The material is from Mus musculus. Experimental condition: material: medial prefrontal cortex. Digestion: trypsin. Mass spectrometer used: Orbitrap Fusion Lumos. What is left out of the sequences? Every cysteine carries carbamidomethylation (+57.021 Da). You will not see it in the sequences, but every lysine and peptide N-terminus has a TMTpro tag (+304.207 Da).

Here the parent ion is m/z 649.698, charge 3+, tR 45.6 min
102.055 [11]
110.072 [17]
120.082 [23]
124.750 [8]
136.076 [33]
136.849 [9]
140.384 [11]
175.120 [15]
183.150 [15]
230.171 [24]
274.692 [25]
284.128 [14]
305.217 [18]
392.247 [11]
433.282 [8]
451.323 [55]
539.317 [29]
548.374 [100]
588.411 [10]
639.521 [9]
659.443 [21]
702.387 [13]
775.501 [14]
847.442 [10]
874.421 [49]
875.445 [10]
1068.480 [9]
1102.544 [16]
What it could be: {"SFYGDLDSPLPK": "99%"}
Elemental formula: C78[13C]14H141N15[15N]4O26
Explained intensity: 63%
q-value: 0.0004
Species: Mus musculus
Matched peaks:
| m/z | ion |
|---|---|
| 548.374 | y2 |
| 451.323 | y1 |
| 874.421 | b5 |
| 136.076 | immonium Y |
| 539.317 | b2 |
| 274.692 | y2(2+) |
| 120.082 | immonium F |
| 305.217 | whole tag |
| 1102.544 | b7 |
| 702.387 | b3 |
| 392.247 | b1 |